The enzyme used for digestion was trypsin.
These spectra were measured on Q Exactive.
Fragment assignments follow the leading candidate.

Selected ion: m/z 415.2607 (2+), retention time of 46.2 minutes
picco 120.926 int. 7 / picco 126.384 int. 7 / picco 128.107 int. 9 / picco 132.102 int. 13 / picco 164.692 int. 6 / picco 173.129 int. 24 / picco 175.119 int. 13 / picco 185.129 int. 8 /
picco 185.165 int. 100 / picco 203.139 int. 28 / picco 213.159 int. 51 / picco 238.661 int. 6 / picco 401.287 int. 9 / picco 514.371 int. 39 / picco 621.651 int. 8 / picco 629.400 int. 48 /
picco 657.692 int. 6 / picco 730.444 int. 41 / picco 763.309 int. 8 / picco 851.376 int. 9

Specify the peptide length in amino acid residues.
The peptide has 7 residues.

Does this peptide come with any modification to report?
No reportable modification.

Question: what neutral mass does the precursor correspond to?
By the relation M = (m/z − 1.00728) × 2, M is 828.507 Da.

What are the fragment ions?
m/z 173.129: a2
m/z 175.119: y1
m/z 401.287: y3
m/z 514.371: y4
m/z 629.400: y5
m/z 730.444: y6

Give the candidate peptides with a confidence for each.
- VTDLLIR [99%]